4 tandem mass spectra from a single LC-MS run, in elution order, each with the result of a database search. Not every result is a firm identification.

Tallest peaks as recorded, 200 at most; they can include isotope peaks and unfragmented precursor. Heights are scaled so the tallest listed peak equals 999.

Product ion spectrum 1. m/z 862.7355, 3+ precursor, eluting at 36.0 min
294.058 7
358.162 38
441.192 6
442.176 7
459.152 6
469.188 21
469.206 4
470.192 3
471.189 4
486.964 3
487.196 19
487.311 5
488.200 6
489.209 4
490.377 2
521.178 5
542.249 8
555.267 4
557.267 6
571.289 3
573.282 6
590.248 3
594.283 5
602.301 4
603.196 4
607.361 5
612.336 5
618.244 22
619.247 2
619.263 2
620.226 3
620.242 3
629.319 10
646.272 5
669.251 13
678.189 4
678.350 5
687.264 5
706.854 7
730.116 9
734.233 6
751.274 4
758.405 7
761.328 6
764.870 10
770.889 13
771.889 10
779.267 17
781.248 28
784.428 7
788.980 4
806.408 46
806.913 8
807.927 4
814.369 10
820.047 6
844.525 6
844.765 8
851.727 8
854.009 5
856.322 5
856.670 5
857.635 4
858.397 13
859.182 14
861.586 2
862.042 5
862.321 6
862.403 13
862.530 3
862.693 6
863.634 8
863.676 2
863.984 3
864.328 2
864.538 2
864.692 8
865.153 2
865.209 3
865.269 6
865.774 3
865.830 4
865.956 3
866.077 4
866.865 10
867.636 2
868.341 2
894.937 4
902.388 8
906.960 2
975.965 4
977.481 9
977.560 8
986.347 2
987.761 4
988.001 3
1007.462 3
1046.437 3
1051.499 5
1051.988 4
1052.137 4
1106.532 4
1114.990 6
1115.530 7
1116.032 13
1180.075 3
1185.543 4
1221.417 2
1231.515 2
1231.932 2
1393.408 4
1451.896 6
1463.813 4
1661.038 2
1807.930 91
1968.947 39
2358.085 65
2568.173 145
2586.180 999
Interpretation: EVEEMC[Carbamidomethyl]PVAQGVHHGAAPIPEEAK selected as M+1
Certainty: fairly confident, 90%
Modifications: carbamidomethylation on C6; Molecular formula: C110H173N31O37S2; Calculated monoisotopic mass: 2584.2050 Da
Identified fragments:
y18	1807.93
y16^2	806.41
b3	358.16
b5	618.24
b4-H2O	469.19
b4	487.20
y15^2	770.89
p^3	862.40
y16^2+i	806.91
y14^2	706.85
y5	573.28
b4+i	488.20
y13^2	678.35
y5-H2O	555.27
y19-NH3^2	975.97
b4-H2O+i	470.19
a5	590.25
b5+i	619.25

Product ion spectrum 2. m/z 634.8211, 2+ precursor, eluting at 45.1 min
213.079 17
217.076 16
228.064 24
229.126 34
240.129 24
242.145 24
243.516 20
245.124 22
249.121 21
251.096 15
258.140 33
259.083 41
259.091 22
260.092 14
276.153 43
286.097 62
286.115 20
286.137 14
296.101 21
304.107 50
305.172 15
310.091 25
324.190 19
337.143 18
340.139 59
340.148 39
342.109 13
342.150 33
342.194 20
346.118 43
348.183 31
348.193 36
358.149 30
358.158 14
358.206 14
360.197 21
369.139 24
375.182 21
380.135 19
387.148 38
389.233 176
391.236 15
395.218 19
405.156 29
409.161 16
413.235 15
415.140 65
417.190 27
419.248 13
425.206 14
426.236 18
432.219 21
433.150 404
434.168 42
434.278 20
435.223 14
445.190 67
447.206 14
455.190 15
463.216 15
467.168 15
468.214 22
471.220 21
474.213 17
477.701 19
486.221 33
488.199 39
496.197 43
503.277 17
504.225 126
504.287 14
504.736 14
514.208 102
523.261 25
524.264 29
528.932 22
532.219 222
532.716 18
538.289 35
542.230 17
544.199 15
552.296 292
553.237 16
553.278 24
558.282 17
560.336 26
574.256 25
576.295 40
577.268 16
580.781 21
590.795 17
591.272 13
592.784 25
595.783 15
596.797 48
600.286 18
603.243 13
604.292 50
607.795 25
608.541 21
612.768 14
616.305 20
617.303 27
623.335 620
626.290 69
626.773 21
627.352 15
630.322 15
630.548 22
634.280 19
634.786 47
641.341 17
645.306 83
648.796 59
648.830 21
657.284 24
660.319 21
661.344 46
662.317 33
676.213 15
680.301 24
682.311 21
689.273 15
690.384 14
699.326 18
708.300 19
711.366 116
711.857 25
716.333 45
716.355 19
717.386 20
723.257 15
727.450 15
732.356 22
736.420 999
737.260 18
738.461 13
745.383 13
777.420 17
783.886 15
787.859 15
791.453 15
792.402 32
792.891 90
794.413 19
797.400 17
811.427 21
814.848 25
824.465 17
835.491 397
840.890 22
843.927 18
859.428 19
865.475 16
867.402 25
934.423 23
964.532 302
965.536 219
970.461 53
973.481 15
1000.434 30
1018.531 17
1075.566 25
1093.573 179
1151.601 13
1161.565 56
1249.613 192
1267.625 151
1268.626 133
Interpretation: SSEEVIAYLEK selected as M+1
Certainty: confident, 99%
Modifications: none; Molecular formula: C56H90N12O21; Calculated monoisotopic mass: 1266.6343 Da; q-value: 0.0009
Identified fragments:
y6	736.42
y5	623.34
b4	433.15
y7	835.49
y8	964.53
y4	552.30
b5	532.22
y8+i	965.54
y9	1093.57
y3	389.23
p	1267.63
p+i	1268.63
a5	504.23
b5-H2O	514.21
b6	645.31
int(SEEV)	445.19
b4-H2O	415.14
b3-H2O	286.10
b3	304.11
b7	716.33
y2	276.15
int(EEV-H2O)	340.15
y9-H2O^2	538.29
y2-H2O	258.14
a4	405.16
y9-H2O	1075.57
int(EE)	259.09
y6-NH3^2	360.20
y10^2	590.80
int(EVIA)	413.24
int(EEV)	358.16

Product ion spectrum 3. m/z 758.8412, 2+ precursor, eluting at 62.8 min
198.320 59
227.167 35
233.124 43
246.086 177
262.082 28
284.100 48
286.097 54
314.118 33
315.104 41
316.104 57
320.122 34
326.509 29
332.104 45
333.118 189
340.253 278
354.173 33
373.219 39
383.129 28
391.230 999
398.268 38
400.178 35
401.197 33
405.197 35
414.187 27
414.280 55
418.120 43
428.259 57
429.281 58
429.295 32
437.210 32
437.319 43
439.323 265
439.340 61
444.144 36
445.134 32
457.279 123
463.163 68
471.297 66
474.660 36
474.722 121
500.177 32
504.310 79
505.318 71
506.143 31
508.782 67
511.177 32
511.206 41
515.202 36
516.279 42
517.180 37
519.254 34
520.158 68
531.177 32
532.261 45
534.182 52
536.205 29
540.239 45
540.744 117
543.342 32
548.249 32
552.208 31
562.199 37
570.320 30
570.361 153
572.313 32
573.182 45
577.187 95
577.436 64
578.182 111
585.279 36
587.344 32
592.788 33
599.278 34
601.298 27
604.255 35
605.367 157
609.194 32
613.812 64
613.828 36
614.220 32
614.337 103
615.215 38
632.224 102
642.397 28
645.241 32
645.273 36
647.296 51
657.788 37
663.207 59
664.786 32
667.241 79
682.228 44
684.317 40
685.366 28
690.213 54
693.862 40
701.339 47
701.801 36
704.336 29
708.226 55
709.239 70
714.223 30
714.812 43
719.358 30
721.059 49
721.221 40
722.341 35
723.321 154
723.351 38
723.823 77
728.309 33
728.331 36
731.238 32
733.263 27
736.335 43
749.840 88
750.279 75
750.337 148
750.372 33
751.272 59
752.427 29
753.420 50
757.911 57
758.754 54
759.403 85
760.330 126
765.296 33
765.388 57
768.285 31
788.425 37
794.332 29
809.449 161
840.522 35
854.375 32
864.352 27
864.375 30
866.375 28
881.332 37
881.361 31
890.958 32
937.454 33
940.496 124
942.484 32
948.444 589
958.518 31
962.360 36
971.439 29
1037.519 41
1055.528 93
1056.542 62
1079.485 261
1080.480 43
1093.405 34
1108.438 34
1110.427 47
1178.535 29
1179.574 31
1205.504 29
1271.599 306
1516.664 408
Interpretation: [Carbamyl]-AMSEDMGFTIPFK
Certainty: fairly confident, 85%
Competing matches: none of these - doubtful, 15%
Modifications: carbamylation on the N-terminus; Molecular formula: C67H101N15O21S2; Calculated monoisotopic mass: 1515.6738 Da; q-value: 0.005
Identified fragments:
y3	391.23
p	1516.66
y11	1271.60
b3	333.12
b2	246.09
y7	809.45
y5	605.37
p-NH3^2	750.34
y8	940.50
b5	577.19
y9	1055.53
p-H2O^2	749.84
y4	504.31
b6	708.23
b6-H2O	690.21
int(SED)	332.10
b3-H2O	315.10
y9-H2O	1037.52
y3-H2O	373.22
b4-H2O	444.14
y9-H2O^2	519.25
b10-H2O	1108.44
y10^2	592.79
y5-H2O	587.34
y6	752.43
b11-H2O	1205.50

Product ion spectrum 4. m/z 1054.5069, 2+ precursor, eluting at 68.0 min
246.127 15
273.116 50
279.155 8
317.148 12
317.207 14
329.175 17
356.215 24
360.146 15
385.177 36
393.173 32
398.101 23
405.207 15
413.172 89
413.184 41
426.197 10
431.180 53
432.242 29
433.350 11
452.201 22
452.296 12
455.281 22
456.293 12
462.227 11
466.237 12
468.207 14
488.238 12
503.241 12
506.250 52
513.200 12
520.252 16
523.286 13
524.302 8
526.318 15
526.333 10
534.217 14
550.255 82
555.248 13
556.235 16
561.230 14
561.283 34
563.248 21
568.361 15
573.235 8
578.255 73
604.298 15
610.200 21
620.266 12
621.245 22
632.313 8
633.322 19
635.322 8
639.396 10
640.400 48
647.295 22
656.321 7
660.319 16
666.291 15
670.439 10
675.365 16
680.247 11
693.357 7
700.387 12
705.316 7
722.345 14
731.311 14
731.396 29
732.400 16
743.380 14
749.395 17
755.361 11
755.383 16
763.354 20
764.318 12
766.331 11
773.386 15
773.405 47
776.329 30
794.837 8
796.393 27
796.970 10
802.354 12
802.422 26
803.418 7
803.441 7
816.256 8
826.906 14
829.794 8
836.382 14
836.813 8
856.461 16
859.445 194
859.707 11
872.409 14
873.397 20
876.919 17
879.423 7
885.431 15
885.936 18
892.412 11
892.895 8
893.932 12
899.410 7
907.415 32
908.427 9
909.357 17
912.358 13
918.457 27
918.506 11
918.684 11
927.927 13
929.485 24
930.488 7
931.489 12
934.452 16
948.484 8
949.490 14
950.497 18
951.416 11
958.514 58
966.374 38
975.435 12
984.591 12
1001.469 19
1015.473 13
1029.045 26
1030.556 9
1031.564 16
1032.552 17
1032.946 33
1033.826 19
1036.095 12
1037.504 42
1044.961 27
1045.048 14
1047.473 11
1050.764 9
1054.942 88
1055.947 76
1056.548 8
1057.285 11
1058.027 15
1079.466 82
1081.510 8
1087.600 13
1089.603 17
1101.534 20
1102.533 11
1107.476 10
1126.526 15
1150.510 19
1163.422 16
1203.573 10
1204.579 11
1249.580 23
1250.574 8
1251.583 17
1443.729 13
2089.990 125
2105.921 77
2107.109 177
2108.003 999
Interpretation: [Carbamidomethyl]-SQSAFSEDGLAVGAGLEDLGK
Certainty: leaning, 70%
Competing matches: none of these - doubtful, 30%
Identified fragments:
p	2108.00
y9	859.45
b4-H2O	413.17
b10	1079.47
a5	550.26
b5	578.26
y10	958.51
b4	431.18
b2	273.12
b9	966.37
y5	561.28
int(SAFS)	393.17
b7-H2O	776.33
y4	432.24
y7	731.40
y19^2	918.46
y8	802.42
b12	1249.58
b11	1150.51
b8	909.36
y7+i	732.40
b3	360.15
b5-NH3	561.23
y15	1443.73
b12+i	1250.57
y8+i	803.42

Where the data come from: The proteins were cleaved with trypsin.